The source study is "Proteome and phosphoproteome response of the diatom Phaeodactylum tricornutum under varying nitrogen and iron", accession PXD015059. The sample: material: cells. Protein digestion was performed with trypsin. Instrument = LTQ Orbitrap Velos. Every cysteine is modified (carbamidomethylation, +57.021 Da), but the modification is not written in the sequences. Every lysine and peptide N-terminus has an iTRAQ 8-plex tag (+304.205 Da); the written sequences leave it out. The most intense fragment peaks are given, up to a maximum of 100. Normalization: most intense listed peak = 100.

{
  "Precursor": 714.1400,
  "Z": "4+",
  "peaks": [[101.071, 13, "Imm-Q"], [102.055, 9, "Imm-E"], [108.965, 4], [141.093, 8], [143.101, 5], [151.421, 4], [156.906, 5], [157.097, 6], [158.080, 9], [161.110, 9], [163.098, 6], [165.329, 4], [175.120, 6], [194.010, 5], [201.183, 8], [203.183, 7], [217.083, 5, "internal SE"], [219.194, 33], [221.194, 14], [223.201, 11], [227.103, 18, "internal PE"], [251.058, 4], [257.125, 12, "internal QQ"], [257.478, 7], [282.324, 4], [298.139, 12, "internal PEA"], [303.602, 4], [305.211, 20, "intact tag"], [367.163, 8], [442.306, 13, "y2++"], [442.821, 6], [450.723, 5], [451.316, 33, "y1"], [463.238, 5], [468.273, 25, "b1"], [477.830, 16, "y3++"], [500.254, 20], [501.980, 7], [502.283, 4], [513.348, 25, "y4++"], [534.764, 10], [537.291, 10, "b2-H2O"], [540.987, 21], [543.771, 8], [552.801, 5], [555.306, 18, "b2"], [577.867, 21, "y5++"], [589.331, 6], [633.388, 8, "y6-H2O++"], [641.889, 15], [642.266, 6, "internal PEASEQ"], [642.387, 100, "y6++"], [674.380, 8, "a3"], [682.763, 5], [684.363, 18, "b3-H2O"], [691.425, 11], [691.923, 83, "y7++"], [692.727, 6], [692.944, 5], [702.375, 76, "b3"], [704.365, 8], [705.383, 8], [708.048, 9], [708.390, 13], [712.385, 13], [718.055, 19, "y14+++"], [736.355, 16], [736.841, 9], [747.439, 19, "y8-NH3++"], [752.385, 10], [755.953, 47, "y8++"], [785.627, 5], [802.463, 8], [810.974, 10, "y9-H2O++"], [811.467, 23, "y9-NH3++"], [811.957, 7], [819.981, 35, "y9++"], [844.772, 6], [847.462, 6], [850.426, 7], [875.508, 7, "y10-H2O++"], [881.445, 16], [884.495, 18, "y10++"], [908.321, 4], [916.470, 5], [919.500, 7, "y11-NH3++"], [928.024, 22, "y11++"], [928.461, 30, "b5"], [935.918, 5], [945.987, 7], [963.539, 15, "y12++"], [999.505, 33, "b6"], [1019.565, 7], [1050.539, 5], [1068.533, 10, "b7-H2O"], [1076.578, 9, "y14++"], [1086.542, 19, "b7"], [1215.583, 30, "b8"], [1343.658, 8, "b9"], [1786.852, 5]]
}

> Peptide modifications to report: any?
Negative.

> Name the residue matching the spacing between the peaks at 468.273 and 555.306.
Here the gap is 87.033, a match for serine (S) with its residue mass of 87.032.

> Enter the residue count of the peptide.
It has 17 residues.

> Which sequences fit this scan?
YSFPEASEQQVEEAAKK (99%)

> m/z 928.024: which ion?
The ion at m/z 928.024 is y11++, corresponding to the last 11 residues (SEQQVEEAAKK), charge 2+.

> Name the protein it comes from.
Uncharacterized protein (PHATRDRAFT_bd1613, B7S3T5), residues 721 to 737.